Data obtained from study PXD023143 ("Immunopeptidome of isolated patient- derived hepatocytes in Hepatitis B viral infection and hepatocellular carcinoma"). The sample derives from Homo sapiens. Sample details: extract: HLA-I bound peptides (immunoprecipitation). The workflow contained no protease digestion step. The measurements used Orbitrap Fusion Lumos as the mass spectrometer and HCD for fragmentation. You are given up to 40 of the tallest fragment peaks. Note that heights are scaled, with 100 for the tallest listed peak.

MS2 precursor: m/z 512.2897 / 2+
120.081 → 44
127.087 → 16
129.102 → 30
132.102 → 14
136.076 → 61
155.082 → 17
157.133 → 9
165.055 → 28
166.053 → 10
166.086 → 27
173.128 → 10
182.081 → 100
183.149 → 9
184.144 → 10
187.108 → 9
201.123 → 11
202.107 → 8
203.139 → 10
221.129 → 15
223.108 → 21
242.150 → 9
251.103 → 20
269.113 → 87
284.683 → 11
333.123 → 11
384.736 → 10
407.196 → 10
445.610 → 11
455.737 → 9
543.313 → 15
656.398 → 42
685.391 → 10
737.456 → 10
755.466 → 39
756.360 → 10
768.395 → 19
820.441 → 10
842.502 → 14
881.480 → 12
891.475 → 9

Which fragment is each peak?
Y immonium (136.076), y_1 (182.081), internal VS (187.108), y_2-H2O (251.103), y_2 (269.113), b_5 (543.313), b_6 (656.398), b_7-H2O (737.456), b_7 (755.466), b_8 (842.502)

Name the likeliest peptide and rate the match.
KTIAEIVSY
P(correct): 99%

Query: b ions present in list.
b5, b6, b7 and b8.

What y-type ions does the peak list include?
y1 and y2.

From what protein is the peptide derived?
Nesprin-2 (SYNE2, Q8WXH0), residues 3942 to 3950.